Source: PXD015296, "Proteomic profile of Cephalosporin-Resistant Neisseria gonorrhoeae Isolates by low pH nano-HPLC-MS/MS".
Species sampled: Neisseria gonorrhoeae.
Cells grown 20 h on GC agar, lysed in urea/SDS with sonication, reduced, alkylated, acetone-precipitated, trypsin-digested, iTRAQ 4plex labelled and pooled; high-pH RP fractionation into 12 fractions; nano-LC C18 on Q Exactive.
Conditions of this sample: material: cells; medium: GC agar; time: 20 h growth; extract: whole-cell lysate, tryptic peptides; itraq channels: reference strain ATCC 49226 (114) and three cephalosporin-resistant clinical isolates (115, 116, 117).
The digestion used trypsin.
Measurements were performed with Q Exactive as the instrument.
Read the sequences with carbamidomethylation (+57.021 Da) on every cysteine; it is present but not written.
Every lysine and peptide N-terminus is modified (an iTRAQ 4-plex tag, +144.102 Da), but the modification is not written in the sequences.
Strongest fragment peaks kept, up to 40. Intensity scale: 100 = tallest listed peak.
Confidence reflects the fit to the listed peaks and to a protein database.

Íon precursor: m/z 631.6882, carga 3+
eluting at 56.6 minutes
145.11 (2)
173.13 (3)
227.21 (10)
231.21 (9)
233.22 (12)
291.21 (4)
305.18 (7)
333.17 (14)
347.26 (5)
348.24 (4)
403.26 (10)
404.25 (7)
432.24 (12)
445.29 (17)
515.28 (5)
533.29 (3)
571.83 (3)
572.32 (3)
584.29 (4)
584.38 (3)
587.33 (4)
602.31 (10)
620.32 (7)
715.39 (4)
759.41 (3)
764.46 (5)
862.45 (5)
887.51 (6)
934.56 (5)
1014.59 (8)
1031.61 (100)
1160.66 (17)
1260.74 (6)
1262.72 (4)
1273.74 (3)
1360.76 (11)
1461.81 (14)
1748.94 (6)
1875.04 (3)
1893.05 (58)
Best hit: GMVTSIEPGLYRPGK
Probability correct: 99%
Modifications: only the fixed ones
Elemental formula: C79[13C]6H141N21[15N]2O23S
Calculated monoisotopic mass: 1892.0433 Da
Error: -0.3 ppm
Cleavages seen: 11 of 14
Identified fragments: 1031.61 = y8+, 1893.05 = precursor+, 445.29 = y3+, 1160.66 = y9+, 333.17 = b2+, 1461.81 = y12+, 432.24 = b3+, 1360.76 = y11+, 602.31 = b5-H2O+, 1014.59 = y8-NH3+, 404.25 = a3+, 305.18 = a2+, 620.32 = b5+, 862.45 = b7+, 934.56 = y7+, 515.28 = b4-H2O+, 764.46 = y5+, 715.39 = b6-H2O+, 291.21 = y1+, 348.24 = y2+, 587.33 = int. PGLYR, 571.83 = y9-H2O++, 533.29 = b4+, 1273.74 = y10+, 572.32 = y9-NH3++, 145.11 = whole tag